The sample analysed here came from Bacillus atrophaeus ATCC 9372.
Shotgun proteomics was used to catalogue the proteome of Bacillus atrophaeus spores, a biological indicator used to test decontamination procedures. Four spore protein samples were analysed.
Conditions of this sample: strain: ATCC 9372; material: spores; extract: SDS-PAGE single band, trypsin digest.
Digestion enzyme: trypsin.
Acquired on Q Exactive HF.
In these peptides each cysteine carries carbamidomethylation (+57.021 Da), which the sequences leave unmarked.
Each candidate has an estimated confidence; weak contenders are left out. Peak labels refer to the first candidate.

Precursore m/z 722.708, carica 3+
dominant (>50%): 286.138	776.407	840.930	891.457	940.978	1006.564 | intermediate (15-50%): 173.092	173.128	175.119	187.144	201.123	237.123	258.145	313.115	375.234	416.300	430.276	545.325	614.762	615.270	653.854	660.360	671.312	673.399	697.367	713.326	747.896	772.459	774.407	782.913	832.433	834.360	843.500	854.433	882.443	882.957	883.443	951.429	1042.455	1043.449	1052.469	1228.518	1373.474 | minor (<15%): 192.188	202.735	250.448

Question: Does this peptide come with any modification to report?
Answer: The answer is no.

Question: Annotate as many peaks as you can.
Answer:
173.128 VT-CO internal
175.119 y1
201.123 VT internal
258.145 a3
286.138 b3
430.276 y4
653.854 y12²⁺
673.399 y6
697.367 y13²⁺
747.896 y14²⁺
772.459 y7
776.407 y15²⁺
840.930 y16²⁺
843.500 y8
882.443 y17-H2O²⁺
882.957 y17-NH3²⁺
891.457 y17²⁺
940.978 y18²⁺
1006.564 y9
1043.449 b11-H2O

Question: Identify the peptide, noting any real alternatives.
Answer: DGIVTEGTSSNVYAVKDGVVR
Posterior probability: 99%

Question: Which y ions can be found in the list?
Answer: y1, y4, y6, y7, y8, y9, y12, y13, y14, y15, y16, y17 and y18.